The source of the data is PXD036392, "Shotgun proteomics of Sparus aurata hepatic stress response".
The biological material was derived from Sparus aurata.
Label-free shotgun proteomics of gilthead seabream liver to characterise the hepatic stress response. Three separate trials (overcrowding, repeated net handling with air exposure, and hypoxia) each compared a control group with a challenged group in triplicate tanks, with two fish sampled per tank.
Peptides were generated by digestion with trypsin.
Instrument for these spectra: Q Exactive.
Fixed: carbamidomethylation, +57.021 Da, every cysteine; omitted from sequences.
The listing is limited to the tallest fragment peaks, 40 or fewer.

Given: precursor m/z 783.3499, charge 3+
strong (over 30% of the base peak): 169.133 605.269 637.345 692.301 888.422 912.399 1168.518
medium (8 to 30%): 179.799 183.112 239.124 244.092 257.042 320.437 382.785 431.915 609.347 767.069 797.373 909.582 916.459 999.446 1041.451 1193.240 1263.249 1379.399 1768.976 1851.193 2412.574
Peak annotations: 244.092 -> int DQ, 605.269 -> y5, 609.347 -> a5, 637.345 -> b5, 692.301 -> y6, 797.373 -> b6, 888.422 -> y8, 912.399 -> b7, 999.446 -> y9-H2O, 1168.518 -> b9
Sequences that fit: {"RGFYICDQQYEPVSPNSCK": "good"}
Chemical formula: C101H150N28O33S2; Cleavages seen: 7 of 18; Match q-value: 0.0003; Source protein: Bifunctional glutamate/proline--tRNA ligase (EPRS1, A0A671YUF6); Protein positions: 680-698; Precursor neutral mass: 2347.028 Da